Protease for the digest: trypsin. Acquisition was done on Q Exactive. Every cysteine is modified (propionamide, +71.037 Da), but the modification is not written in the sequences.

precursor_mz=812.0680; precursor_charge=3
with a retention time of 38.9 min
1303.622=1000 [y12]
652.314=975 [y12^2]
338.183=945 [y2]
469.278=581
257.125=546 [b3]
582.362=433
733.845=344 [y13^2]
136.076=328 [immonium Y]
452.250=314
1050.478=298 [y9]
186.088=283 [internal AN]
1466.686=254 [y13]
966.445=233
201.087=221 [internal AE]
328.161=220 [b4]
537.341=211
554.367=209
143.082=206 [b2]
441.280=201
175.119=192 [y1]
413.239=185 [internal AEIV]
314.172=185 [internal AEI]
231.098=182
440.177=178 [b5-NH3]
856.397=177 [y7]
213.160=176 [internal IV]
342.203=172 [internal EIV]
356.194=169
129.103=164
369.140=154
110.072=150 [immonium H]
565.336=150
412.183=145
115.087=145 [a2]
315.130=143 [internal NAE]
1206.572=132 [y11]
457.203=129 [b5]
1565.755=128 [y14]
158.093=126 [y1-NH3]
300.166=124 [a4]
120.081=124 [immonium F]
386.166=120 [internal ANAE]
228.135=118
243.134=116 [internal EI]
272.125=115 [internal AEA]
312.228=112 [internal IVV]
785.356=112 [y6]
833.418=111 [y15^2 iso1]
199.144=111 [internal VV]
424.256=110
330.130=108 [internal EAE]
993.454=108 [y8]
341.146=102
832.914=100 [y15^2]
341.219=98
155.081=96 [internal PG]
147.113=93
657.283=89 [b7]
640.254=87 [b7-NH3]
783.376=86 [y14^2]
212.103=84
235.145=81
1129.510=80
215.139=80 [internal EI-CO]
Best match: AANAEAEIVVYPGVGHAFNADYR
Reliability: 99%
Precursor error: +4.5 ppm
Bonds covered: 16 of 22
Observed mass: 2433.182 Da